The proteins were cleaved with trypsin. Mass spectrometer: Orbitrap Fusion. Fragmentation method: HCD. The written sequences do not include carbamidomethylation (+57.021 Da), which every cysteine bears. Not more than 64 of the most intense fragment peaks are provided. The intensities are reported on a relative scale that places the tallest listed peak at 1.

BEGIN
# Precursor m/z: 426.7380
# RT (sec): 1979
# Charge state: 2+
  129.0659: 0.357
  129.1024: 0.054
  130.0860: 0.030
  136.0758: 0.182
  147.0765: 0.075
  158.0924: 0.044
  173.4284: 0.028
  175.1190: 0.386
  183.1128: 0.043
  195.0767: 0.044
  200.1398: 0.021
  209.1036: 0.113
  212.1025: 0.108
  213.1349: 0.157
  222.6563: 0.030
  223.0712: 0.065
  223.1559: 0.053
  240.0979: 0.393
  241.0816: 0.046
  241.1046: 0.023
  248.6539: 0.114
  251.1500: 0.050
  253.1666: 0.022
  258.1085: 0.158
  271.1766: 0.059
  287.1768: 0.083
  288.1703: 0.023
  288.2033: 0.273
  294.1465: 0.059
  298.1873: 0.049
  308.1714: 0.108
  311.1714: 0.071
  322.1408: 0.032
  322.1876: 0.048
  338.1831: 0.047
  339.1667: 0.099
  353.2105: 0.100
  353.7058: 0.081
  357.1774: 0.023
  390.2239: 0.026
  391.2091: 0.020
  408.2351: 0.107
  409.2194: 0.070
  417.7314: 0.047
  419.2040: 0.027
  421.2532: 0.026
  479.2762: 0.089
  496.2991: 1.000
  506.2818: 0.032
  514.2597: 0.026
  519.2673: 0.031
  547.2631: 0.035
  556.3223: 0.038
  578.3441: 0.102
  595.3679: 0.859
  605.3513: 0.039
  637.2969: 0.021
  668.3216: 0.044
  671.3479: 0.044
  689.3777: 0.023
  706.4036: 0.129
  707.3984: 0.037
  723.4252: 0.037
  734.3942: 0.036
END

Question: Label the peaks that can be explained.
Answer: 175.1190 [y1] | 288.2033 [y2] | 496.2991 [y4] | 248.6539 [y4++] | 595.3679 [y5] | 298.1873 [y5++] | 723.4252 [y6] | 258.1085 [b2] | 357.1774 [b3] | 158.0924 [y1-NH3] | 271.1766 [y2-NH3] | 408.2351 [y3-NH3] | 479.2762 [y4-NH3] | 578.3441 [y5-NH3] | 706.4036 [y6-NH3] | 353.7058 [y6-NH3++] | 240.0979 [b2-H2O] | 241.0816 [b2-NH3] | 339.1667 [b3-H2O] | 547.2631 [b5-H2O] | 417.7314 [precursor-H2O++] | 209.1036 [AH internal] | 223.1559 [HI-CO internal] | 251.1500 [HI internal] | 308.1714 [VAH internal] | 322.1876 [AHI internal] | 421.2532 [VAHI internal]

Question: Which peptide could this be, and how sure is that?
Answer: EQVAHIR
Posterior probability: 99%